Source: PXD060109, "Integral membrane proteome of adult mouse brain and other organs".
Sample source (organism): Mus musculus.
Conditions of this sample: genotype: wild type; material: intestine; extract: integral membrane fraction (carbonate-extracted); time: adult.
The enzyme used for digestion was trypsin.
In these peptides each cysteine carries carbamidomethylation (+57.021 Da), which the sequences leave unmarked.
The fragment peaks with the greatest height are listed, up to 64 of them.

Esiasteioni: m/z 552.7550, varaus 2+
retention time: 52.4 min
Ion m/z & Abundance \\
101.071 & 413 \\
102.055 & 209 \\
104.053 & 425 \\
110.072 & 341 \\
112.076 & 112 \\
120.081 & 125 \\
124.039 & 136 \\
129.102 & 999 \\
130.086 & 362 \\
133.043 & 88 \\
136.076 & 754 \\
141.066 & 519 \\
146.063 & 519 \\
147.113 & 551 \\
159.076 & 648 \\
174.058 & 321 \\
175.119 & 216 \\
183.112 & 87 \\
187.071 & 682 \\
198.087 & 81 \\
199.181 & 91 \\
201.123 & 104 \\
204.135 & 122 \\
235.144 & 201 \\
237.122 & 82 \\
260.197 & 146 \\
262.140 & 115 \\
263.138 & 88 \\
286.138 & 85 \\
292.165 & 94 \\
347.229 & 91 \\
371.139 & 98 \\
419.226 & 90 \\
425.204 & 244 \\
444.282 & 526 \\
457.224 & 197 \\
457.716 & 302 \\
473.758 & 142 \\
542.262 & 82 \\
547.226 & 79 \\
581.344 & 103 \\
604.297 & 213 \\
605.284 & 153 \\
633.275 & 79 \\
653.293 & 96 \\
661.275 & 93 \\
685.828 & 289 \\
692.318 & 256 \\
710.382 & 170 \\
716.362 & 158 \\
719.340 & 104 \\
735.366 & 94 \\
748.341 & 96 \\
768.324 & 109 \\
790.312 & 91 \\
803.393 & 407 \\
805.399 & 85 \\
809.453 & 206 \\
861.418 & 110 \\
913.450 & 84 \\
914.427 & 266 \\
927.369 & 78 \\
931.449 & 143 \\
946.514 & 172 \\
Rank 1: (+42.01)-MQSYKYDK
Probability correct: 99%
Chemical formula: C49H73N11O16S; Theoretical neutral mass: 1103.4957 Da; Precursor error: -0.3 ppm; Bond coverage: 6 of 7; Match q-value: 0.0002; Protein match: Phospholipid phosphatase 3 (Plpp3, Q99JY8); Observed mass: 1103.495 Da
Explained peaks:
129.102	y1-H2O+
136.076	imm Y
147.113	y1+
146.063	a1+
104.053	imm M
101.071	imm Q
803.393	y6+
130.086	y1-NH3+
174.058	b1+
457.716	y7-NH3++
914.427	y7-NH3+
425.204	y3+
457.224	y7-H2O++
716.362	y5+
931.449	y7+
262.140	y2+
371.139	b3-H2O+
542.262	internal-SYKY